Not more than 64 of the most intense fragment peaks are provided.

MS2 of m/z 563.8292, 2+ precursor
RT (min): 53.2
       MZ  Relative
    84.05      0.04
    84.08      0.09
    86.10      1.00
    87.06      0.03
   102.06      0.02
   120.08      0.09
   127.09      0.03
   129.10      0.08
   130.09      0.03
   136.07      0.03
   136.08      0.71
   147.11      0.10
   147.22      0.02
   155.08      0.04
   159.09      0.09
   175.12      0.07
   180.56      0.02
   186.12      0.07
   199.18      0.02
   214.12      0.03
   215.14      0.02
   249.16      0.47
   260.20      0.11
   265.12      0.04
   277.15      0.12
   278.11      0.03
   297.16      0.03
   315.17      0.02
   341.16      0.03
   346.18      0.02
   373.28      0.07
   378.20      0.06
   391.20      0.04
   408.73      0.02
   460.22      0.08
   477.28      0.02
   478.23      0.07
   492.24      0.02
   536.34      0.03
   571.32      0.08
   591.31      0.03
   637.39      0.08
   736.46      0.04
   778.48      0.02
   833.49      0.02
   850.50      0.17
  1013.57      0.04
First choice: LYNVTYILK
ID confidence: 99%
Could also be: none close
Mods: none; Calculated monoisotopic mass: 1125.6434 Da; Mass error: +0.4 ppm; Backbone bonds with an ion: 8 of 8; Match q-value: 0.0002; Source protein: Filamin-A isoform X1 (LOC108704467, A0A8J1LHR3); Location: 2610-2618; Taxon: Xenopus laevis
Fragment matches: 86.10 L/I immonium; 136.08 Y immonium; 249.16 a2; 850.50 y7; 277.15 b2; 260.20 y2; 147.11 y1; 84.08 K-NH3 immonium; 129.10 y1-H2O; 637.39 y5; 478.23 YNVT internal; 373.28 y3; 186.12 NV-CO internal; 378.20 TYI internal; 265.12 TY internal; 391.20 b3; 736.46 y6; 1013.57 y8; 591.31 b5; 297.16 NVT-H2O internal; 278.11 YN internal; 536.34 y4; 214.12 NV internal; 130.09 y1-NH3; 87.06 N immonium; 315.17 NVT internal

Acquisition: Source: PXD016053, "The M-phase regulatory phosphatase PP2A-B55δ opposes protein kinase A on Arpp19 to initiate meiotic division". Taxon: Xenopus laevis. The digesting enzyme was trypsin. Acquired on Q Exactive Plus.